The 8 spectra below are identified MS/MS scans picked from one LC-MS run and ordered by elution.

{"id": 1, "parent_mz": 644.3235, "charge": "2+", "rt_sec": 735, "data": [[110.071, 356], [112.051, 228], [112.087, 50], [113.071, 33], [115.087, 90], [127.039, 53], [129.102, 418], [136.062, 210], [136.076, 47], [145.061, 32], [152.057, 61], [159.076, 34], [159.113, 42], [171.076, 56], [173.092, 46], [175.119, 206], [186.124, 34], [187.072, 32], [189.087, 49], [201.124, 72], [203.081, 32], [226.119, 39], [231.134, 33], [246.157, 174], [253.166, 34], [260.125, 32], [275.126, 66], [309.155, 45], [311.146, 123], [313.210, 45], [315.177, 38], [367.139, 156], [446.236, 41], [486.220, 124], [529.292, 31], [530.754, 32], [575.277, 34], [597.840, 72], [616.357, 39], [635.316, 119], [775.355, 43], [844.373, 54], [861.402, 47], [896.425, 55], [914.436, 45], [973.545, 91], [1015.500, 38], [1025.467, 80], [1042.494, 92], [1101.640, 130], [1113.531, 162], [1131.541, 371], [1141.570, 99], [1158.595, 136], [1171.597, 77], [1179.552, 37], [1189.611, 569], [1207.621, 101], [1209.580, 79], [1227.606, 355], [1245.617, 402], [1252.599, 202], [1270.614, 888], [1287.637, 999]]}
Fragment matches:
1287.64,prec
175.12,y1
246.16,y2
1113.53,b10
1158.60,y10
635.32,prec-H2O²⁺
1141.57,y10-NH3
1042.49,b9
1025.47,b9-NH3
896.43,b8-NH3
112.09,R-NH3 immonium
173.09,a2
914.44,y8-NH3
446.24,y4
575.28,y5
Leading candidate: EARAEREAEAR (90%)
Elemental formula: C50H86N20O20
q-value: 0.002

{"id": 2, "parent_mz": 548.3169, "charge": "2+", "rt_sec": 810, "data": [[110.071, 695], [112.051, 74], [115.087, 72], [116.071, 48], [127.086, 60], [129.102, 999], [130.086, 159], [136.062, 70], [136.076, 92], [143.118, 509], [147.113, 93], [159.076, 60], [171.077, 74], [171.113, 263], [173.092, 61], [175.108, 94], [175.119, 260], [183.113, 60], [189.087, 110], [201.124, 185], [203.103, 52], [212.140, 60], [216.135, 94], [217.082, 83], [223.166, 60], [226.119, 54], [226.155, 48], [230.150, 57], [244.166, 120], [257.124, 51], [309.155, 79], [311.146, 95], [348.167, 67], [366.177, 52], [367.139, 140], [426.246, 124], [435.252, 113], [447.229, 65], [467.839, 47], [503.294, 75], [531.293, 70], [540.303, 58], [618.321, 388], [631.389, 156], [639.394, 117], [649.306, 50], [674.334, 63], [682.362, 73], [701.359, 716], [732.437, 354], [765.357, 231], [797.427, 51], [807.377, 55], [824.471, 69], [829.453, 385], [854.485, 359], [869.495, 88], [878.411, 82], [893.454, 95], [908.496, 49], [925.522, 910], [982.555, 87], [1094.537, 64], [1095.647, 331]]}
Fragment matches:
129.10,y1-H2O
925.52,y10
143.12,a2
854.49,y9
171.11,b2
130.09,y1-NH3
426.25,internal TPRA
244.17,y2
639.39,y6
147.11,y1
908.50,y10-NH3
226.16,y2-H2O
Leading candidate: AVAGGTPRAAPK (90%)
Elemental formula: C47H82N16O14
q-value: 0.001
Likely co-fragmented peptide: EVHTKINTR/2 at m/z 549.31, with y1 175.12, b3 366.18, y4 503.29, y5 631.39, y6 732.44, y7 869.50

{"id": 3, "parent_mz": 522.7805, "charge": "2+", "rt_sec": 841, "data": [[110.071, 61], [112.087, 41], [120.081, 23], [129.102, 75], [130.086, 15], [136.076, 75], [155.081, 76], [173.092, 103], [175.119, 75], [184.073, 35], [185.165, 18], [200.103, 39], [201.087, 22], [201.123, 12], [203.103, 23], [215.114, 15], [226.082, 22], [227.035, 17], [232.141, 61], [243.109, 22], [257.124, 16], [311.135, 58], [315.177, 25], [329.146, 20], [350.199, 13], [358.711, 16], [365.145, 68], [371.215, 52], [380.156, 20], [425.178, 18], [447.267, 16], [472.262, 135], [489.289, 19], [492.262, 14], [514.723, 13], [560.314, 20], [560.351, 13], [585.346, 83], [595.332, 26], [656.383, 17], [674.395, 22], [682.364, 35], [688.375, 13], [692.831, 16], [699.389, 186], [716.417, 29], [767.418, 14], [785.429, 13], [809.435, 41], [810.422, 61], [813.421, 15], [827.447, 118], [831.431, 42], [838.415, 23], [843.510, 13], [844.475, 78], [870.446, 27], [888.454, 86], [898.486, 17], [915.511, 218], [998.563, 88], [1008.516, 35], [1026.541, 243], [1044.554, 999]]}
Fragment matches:
1044.55,prec
915.51,y8
699.39,y6-NH3
472.26,y4-NH3
827.45,y7-NH3
173.09,a2
585.35,y5-NH3
844.48,y7
175.12,y1
232.14,y2
311.14,b3-H2O
371.22,y3-NH3
112.09,R-NH3 immonium
716.42,y6
870.45,b8
315.18,internal TRG
201.09,b2
329.15,b3
489.29,y4
425.18,b4-H2O
898.49,y8-NH3
358.71,y6²⁺
813.42,b7
215.11,y2-NH3
785.43,a7
350.20,y6-NH3²⁺
Leading candidate: EAQNLTRGR (99%)
Elemental formula: C41H73N17O15
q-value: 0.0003

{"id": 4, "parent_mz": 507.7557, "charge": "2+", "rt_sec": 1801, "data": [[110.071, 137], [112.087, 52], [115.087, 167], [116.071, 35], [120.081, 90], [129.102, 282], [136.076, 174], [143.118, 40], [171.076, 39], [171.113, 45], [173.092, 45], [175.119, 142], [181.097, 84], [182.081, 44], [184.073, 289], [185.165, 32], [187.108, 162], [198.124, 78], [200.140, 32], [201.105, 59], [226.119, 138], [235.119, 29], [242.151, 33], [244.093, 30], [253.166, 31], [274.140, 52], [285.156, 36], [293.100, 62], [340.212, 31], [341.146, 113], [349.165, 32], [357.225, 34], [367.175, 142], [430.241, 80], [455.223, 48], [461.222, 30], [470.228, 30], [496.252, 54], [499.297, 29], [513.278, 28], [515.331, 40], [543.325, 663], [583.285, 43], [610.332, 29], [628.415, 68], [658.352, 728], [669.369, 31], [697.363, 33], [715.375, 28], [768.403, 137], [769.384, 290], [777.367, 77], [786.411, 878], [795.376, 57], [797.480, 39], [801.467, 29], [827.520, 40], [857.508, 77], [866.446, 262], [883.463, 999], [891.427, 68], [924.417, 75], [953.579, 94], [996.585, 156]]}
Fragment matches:
883.46,y8
786.41,y7
658.35,y6
543.33,y5
769.38,y7-NH3
187.11,y2
226.12,internal PQ
768.40,y7-H2O
341.15,internal PQD
430.24,y4
198.12,internal PQ-CO
201.11,a2
274.14,y3
112.09,R-NH3 immonium
357.23,internal LRS
697.36,internal PQDLRS
244.09,internal QD
610.33,internal PQDLR
513.28,internal QDLR
Leading candidate: MPQDLRSPA (99%)
Elemental formula: C42H71N13O14S
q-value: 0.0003

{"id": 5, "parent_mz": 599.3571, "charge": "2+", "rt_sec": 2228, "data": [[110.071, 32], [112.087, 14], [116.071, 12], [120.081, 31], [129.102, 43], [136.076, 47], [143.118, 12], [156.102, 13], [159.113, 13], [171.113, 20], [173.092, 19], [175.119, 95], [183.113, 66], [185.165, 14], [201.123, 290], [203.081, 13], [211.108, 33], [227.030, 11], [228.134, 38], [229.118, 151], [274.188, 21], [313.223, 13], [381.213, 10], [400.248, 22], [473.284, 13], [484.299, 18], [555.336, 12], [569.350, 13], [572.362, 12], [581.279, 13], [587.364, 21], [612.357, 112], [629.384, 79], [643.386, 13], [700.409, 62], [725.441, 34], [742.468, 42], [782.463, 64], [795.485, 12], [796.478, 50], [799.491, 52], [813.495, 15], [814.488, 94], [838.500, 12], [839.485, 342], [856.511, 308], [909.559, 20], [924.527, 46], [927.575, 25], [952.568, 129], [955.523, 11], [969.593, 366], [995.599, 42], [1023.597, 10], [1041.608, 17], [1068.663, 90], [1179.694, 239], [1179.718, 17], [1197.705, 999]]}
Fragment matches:
1197.71,prec
969.59,y10
839.49,y9-NH3
856.51,y9
201.12,a2
229.12,b2
952.57,y10-NH3
612.36,y6-NH3
175.12,y1
1068.66,y11
629.38,y6
782.46,y8-NH3
799.49,y8
924.53,b10
742.47,y7
995.60,a11
228.13,internal IGG
725.44,y7-NH3
211.11,b2-H2O
400.25,y8²⁺
274.19,y2
171.11,internal IG
484.30,y4-NH3
112.09,R-NH3 immonium
143.12,internal IG-CO
555.34,y5-NH3
572.36,y5
381.21,b4-H2O
1023.60,b11
Leading candidate: EVIGGLGAARVR (99%)
Elemental formula: C51H92N18O15
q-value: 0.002

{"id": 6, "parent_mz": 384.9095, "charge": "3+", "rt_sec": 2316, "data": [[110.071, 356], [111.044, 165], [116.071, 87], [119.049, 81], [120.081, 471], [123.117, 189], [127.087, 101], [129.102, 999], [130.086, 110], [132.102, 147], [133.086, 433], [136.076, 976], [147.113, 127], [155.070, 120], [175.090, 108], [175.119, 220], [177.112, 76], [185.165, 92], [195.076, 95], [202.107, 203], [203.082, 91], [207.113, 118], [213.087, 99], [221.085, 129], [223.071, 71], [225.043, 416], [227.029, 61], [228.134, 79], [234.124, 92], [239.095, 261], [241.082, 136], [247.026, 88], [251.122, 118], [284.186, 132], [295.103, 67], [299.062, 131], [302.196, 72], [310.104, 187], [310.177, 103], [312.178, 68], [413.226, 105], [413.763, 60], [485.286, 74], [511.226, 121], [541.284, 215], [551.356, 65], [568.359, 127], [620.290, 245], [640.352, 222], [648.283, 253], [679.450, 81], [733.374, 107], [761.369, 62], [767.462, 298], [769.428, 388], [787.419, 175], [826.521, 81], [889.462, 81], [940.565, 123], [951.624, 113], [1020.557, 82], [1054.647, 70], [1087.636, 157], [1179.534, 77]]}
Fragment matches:
129.10,y1-H2O
136.08,Y immonium
120.08,F immonium
147.11,y1
940.57,y7
130.09,y1-NH3
310.18,y2
185.17,a2
826.52,y6
679.45,y5
551.36,y4
413.76,y6²⁺
Leading candidate: VINFKKIYK (99%)
Elemental formula: C57H93N13O12
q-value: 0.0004

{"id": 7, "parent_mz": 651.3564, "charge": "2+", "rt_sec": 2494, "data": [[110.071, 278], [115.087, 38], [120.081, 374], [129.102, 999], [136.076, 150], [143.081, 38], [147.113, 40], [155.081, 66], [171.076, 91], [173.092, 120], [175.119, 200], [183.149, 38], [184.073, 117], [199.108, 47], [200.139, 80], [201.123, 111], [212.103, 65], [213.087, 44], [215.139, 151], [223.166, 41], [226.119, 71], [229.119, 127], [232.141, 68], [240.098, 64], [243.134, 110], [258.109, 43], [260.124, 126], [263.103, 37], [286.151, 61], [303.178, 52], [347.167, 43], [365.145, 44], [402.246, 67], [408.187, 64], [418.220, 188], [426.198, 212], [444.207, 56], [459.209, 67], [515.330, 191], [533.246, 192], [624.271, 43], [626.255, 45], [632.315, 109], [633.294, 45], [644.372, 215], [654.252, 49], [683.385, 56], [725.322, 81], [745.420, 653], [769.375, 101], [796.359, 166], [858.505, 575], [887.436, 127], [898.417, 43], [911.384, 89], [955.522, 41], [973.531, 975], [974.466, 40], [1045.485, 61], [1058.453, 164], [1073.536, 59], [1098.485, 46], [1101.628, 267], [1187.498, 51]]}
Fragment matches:
973.53,y8
745.42,y6
858.51,y7
1101.63,y9
644.37,y5
426.20,b4-H2O
175.12,y1
515.33,y4
215.14,internal LT
229.12,internal DL
173.09,a2
201.12,internal DL-CO
243.13,internal EL
769.38,b7-H2O
200.14,internal AK
402.25,y3
459.21,internal DLTE
286.15,y2-NH3
444.21,b4
303.18,y2
955.52,y8-H2O
Leading candidate: EAKDLTELVQR (99%)
Elemental formula: C55H96N16O20
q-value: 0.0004

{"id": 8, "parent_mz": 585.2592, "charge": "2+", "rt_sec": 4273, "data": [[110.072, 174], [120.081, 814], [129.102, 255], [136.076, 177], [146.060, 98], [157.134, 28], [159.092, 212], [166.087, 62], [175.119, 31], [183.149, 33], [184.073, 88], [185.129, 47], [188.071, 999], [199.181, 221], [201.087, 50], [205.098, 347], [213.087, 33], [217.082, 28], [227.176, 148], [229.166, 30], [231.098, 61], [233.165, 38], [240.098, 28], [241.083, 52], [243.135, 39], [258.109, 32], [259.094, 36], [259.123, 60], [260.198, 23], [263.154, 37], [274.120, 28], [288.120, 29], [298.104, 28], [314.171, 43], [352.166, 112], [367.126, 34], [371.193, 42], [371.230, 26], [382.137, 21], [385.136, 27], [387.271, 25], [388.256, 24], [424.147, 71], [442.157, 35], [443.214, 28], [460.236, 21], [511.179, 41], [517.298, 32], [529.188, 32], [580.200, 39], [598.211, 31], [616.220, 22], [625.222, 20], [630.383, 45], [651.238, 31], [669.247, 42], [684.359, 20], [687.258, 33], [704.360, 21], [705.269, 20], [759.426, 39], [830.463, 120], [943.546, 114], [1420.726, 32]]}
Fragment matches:
120.08,F immonium
205.10,y1
159.09,W immonium
352.17,y2
231.10,a2
241.08,b2-H2O
259.09,b2
442.16,b5-H2O
687.26,b8-H2O
529.19,b6-H2O
288.12,a3
298.10,b3-H2O
385.14,b4-H2O
616.22,b7-H2O
705.27,b8
Leading candidate: EEGSGSSALFW (90%)
Elemental formula: C52H72N12O19
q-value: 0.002

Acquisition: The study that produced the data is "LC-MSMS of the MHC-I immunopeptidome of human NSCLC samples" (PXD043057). Species sampled: Homo sapiens. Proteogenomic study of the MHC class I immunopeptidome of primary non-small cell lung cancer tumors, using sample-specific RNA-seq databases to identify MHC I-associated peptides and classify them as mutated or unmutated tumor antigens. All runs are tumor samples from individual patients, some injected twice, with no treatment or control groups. The peptides went into the measurement without being digested by a protease. Mass spectrometer: orbitrap.